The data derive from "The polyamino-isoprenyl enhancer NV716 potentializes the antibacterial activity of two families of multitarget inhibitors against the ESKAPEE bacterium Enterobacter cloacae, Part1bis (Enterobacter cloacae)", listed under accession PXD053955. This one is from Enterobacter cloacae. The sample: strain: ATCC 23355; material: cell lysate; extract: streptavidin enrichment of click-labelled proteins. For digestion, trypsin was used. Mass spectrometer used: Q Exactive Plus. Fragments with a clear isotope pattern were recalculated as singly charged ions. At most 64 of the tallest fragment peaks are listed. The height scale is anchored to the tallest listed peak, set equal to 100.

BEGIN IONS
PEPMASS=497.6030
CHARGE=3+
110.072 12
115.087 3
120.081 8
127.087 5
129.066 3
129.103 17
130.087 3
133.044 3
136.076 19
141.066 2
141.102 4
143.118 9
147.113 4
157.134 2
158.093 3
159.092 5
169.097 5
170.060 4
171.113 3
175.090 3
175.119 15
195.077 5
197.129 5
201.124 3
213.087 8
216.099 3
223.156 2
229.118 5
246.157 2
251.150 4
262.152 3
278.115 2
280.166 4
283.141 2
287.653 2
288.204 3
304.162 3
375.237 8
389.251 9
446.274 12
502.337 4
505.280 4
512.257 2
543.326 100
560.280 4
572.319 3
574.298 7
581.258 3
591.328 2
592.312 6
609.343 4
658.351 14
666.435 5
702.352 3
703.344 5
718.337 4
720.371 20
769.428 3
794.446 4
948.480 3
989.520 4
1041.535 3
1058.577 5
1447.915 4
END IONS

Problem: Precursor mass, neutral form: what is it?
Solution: Taking the proton mass 1.00728 off the m/z and then multiplying by 3 gives 1489.787 Da.

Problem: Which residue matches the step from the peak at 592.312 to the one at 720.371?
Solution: Between the peaks lies a gap of 128.059, matching glutamine (Q), for which the residue mass is 128.059.

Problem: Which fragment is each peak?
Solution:
  175.119 y1
  262.152 y2
  375.237 y3
  446.274 y4
  543.326 y5
  658.351 y6
  505.280 b4
  592.312 b5
  720.371 b6
  948.480 b8
  158.093 y1-NH3
  574.298 b5-H2O
  287.653 b5-H2O++
  703.344 b6-NH3
  141.102 int PA-CO
  169.097 int PA
  201.124 int LS
  213.087 int DP
  216.099 int SQ
  229.118 int ID
  278.115 int NY
  136.076 imm. Y

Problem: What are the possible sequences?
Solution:
* KVNYSQIDPALSR [confident]

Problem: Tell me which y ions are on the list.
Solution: y1, y2, y3, y4, y5 and y6.